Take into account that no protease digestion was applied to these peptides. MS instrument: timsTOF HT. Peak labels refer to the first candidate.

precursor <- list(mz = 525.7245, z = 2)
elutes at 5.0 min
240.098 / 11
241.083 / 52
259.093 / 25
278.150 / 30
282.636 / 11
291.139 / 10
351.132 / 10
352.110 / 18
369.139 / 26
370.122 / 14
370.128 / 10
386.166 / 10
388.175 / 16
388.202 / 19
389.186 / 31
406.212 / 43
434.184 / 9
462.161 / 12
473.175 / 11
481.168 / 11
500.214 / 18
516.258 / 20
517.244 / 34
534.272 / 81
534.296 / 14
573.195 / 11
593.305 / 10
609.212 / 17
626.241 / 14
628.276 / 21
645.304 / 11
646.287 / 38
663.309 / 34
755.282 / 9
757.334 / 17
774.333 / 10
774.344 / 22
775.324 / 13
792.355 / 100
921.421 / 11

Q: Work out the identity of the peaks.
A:
278.150 y2
406.212 y3
534.272 y4
663.309 y5
792.355 y6
259.093 b2
388.202 y3-H2O
389.186 y3-NH3
516.258 y4-H2O
517.244 y4-NH3
645.304 y5-H2O
646.287 y5-NH3
774.344 y6-H2O
775.324 y6-NH3
241.083 b2-H2O
370.122 b3-H2O
755.282 b6-H2O
386.166 int. EQQ

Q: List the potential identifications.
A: EEEEQQMK - near certain, 99%

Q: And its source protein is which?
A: Proline dehydrogenase 1, mitochondrial (Prodh, Q9WU79), residues 349 to 356.